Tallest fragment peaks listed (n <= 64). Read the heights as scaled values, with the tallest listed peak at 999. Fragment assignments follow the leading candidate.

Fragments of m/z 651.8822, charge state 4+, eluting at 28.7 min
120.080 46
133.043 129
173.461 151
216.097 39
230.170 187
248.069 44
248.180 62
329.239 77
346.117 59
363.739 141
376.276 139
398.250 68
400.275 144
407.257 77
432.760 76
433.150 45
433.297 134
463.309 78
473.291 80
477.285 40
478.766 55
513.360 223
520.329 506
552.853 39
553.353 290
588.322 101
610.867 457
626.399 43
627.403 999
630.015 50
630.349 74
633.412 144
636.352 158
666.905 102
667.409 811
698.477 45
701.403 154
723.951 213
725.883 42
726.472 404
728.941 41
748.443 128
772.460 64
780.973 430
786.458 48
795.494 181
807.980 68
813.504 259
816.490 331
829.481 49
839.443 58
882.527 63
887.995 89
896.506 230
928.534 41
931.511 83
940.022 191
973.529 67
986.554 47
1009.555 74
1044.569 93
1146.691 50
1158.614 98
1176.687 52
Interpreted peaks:
mz,ion
376.276,y1
463.309,y2
520.329,y3
633.412,y4
748.443,y5
553.353,y6 2+
610.867,y7 2+
667.409,y8 2+
723.951,y9 2+
780.973,y10 2+
816.490,y11 2+
896.506,y12 2+
940.022,y13 2+
329.239,b1
400.275,b2
513.360,b3
627.403,b4
726.472,b5
813.504,b6
973.529,b7
1044.569,b8
1158.614,b9
986.554,b14 2+
772.460,y10-NH3 2+
807.980,y11-NH3 2+
887.995,y12-NH3 2+
931.511,y13-NH3 2+
795.494,b6-H2O
698.477,a5
248.069,int. SC[+57.0215]
346.117,int. C[+57.0215]AN
433.150,int. SC[+57.0215]AN
473.291,int. DK[+229.1629]
588.322,int. DK[+229.1629]D
701.403,int. LDK[+229.1629]D
133.043,immonium C(cam)
230.170,whole tag
ID: [+229.1629]-VALNVSC[+57.0215]ANLLDK[+229.1629]DIGSK[+229.1629]
Match probability: 99%
Modifications: a TMT 6/10/11-plex tag on the N-terminus, carbamidomethylation on C7, a TMT 6/10/11-plex tag on K13 and a TMT 6/10/11-plex tag on K18
Molecular formula: C105[13C]12H201N26[15N]3O34S
Theoretical neutral mass: 2603.4925 Da
Error: +2.8 ppm
Explained intensity: 80%
From protein: Copine-3 (CPNE3, O75131)
Protein positions: 9-26
Observed mass: 2603.500 Da

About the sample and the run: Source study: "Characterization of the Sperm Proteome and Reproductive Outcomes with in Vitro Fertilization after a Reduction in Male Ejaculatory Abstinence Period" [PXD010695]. Taxonomy: Homo sapiens. The sample: material: sperm from semen; clinical group: normal. The proteins had been digested by trypsin. The mass spectrometer used was Orbitrap Fusion, with HCD as the fragmentation method.